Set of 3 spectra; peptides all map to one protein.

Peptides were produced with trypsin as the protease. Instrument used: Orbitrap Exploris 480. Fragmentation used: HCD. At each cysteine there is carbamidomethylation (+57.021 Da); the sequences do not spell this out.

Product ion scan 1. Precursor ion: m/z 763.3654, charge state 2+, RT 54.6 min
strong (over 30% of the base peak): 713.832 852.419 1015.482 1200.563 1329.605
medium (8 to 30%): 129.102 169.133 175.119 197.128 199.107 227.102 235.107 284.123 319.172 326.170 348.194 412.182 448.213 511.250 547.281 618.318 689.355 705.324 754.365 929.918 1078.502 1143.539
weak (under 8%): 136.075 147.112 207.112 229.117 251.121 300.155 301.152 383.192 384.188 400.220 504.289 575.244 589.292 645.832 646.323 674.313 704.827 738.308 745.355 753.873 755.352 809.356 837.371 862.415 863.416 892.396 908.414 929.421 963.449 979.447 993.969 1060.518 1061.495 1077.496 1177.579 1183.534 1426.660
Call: VPEGQYYAAVEGSR
Reliability: near certain
Interpreted peaks: 713.83 y13++, 1015.48 y9, 1200.56 y11, 852.42 y8, 1329.61 y12, 689.36 y7, 227.10 int PE, 618.32 y6, 754.37 parent-H2O++, 197.13 b2, 169.13 a2, 412.18 int PEGQ, 235.11 int YA, 705.32 y13-NH3++, 1143.54 y10, 448.21 y4, 319.17 y3, 511.25 b5, 547.28 y5, 326.17 b3, 284.12 int PEG, 199.11 int PE-CO, 175.12 y1, 575.24 int PEGQY, 674.31 b6, 1426.66 y13, 704.83 y13-H2O++, 207.11 int YA-CO, 738.31 int PEGQYY, 229.12 int VE, 383.19 b4, 979.45 b9, 136.08 immonium Y, 908.41 b8, 300.16 int AVE, 1061.50 b10-NH3, 837.37 b7, 1183.53 y11-NH3

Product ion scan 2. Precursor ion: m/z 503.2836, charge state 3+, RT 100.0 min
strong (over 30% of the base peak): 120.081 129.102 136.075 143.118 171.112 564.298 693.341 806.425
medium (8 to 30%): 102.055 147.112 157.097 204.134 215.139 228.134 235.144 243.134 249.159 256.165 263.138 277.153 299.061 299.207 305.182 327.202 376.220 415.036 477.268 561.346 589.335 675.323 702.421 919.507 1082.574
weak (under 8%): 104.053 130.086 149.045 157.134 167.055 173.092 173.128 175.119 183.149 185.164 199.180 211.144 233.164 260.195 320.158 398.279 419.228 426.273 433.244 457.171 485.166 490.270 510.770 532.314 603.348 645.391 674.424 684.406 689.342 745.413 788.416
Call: GLGVVYLLESTATGK
Reliability: near certain
Interpreted peaks: 143.12 a2, 693.34 y7, 564.30 y6, 806.43 y8, 129.10 y1-H2O, 171.11 b2, 136.08 immonium Y, 376.22 y4, 305.18 y3, 256.17 int GVV, 102.06 immonium E, 919.51 y9, 147.11 y1, 204.13 y2, 1082.57 y10, 477.27 y5, 277.15 int YL, 228.13 b3, 589.34 b6, 249.16 int YL-CO, 235.14 int VY-CO, 263.14 int VY, 299.21 a4, 157.10 int GV, 243.13 int LE, 215.14 int LE-CO, 702.42 b7, 327.20 b4, 426.27 b5, 684.41 b7-H2O, 419.23 int GVVY, 788.42 y8-H2O, 130.09 y1-NH3, 398.28 a5, 674.42 a7, 173.09 int TA

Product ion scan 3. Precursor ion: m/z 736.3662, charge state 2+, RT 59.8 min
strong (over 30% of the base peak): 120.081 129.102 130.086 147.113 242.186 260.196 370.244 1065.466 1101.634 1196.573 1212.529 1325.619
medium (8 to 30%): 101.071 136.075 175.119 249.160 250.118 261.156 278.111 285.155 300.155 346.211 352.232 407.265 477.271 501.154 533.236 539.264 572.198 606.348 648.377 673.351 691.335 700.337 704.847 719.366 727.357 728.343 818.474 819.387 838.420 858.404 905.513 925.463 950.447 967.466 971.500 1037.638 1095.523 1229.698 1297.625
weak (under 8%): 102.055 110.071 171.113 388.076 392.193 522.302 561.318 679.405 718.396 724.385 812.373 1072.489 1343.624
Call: LYREEQMDFLK
Reliability: near certain
Interpreted peaks: 1065.47 b8, 129.10 y1-H2O, 147.11 y1, 1212.53 b9, 120.08 immonium F, 1325.62 b10, 242.19 y2-H2O, 130.09 y1-NH3, 260.20 y2, 533.24 b8++, 136.08 immonium Y, 407.27 y3, 1297.63 a10, 727.36 parent-H2O++, 101.07 immonium Q, 691.34 b5, 249.16 a2, 950.45 b7, 102.06 immonium E
Probably co-isolated: NYTQENYCILR/2 at m/z 737.34, with 175.12 y1, 278.11 b2, 561.32 y4, 724.39 y5, 838.42 y6, 967.47 y7, 1095.52 y8, 1196.57 y9

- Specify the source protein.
  NADH-quinone oxidoreductase subunit C/D (nuoC, A0A412XXW4, Bacteroides intestinalis).

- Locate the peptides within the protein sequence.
  LYREEQMDFLK (19-29), GLGVVYLLESTATGK (50-64), VPEGQYYAAVEGSR (458-471).

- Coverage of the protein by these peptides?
  That is 40 of 530 residues, so 8%.